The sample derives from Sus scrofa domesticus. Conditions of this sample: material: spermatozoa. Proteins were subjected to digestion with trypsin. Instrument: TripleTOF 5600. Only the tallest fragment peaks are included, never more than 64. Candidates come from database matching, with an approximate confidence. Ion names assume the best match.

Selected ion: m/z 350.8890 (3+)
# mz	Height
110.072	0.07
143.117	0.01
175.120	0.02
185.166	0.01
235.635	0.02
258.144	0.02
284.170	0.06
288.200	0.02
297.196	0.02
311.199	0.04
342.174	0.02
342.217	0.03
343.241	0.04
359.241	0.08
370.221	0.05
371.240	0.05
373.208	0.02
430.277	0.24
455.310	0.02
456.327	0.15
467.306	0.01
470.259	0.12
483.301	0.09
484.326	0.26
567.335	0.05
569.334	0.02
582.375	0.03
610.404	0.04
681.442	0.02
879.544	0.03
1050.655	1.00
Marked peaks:
1050.655: precursor+
484.326: b4+
430.277: y4+
456.327: a4+
359.241: y3+
110.072: imm H
284.170: y5++
371.240: b3+
567.335: y5+
311.199: b5++
343.241: a3+
342.217: y3-NH3+
288.200: y2+
175.120: y1+
467.306: b4-NH3+
Peptide call: RTLLHAALR, probability 0.99
Chemical formula: C46H83N17O11
Calculated mass: 1049.6458 Da
Error: -0.6 ppm
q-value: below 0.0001
Order not fixed by the main ion series: R1-L3